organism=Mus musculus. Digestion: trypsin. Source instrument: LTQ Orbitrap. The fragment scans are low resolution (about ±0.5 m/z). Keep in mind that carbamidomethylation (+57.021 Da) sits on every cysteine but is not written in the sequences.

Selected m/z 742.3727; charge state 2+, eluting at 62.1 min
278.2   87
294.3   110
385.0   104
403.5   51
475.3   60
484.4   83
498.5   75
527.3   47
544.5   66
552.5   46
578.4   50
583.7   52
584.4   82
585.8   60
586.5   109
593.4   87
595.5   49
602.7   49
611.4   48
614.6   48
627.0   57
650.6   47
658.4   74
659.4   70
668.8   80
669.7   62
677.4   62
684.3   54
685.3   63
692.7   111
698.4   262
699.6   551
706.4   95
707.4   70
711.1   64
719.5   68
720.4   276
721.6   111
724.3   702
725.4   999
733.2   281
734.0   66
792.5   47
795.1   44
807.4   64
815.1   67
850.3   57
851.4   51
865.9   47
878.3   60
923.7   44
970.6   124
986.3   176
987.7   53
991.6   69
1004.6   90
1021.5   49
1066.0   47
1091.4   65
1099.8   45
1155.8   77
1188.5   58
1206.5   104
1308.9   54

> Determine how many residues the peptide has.
A total of 13 residues.

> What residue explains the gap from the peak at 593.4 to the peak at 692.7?
The gap comes to 99.3. The residue that fits is valine (V), residue mass 99.1.

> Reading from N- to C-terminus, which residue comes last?
Arginine (R)

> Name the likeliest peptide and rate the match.
EIAEAYDVLSDPR(+6.02), probability 0.99

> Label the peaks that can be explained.
mz,ion
278.2,y2+
585.8,y10++
593.4,y5+
668.8,y12-H2O++
677.4,b6+
692.7,y6+
792.5,b7+
807.4,y7+
970.6,y8+
1004.6,b9+
1091.4,b10+
1188.5,b11-H2O+
1206.5,b11+

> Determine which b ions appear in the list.
b6, b7, b9, b10 and b11.

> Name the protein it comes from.
DnaJ homolog subfamily B member 1 (Dnajb1, Q9QYJ3), residues 47 to 59.